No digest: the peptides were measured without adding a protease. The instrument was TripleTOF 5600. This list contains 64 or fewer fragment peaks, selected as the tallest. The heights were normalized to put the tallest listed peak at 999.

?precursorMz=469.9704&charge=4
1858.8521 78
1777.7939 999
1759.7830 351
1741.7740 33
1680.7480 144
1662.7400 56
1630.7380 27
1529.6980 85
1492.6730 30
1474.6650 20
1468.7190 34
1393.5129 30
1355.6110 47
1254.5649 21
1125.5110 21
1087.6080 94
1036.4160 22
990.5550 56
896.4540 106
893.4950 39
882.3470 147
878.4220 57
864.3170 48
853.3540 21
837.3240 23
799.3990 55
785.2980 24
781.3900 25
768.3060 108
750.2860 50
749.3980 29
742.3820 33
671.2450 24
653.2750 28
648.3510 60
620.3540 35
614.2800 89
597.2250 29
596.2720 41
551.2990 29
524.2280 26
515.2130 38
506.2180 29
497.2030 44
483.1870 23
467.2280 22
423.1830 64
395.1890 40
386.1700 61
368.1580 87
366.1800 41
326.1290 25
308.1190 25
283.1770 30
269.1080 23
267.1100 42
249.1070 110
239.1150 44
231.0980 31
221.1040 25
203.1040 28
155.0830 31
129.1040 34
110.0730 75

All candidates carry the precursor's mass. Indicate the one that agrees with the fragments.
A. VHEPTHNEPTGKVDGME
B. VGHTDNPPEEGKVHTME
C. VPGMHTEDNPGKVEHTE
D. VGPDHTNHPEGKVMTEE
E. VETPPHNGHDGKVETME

The answer is C. Totals of matched b and y ions: 3 for A, 1 for B, 13 for C, 1 for D and 1 for E.

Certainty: high
Peak labels: 110.0730 = immonium H; 155.0830 = internal PG; 221.1040 = internal HT-H2O; 231.0980 = y2-H2O; 239.1150 = internal HT; 249.1070 = y2; 267.1100 = internal EH; 269.1080 = internal MH; 283.1770 = internal PGK; 326.1290 = internal GMH; 366.1800 = internal VEH; 368.1580 = y3-H2O; 386.1700 = y3; 423.1830 = internal PGMH; 467.2280 = internal VEHT; 483.1870 = internal HTED; 497.2030 = y4-H2O; 515.2130 = y4; 524.2280 = internal PGMHT; 596.2720 = y5-H2O; 614.2800 = y5; 648.3510 = internal PGKVEH; 653.2750 = internal PGMHTE; 742.3820 = y6; 781.3900 = y7-H2O; 799.3990 = y7; 896.4540 = y8; 1125.5110 = y10; 1254.5649 = y11; 1355.6110 = y12; 1474.6650 = b14-NH3; 1492.6730 = y13; 1662.7400 = y15-H2O; 1680.7480 = y15; 1759.7830 = y16-H2O; 1777.7939 = y16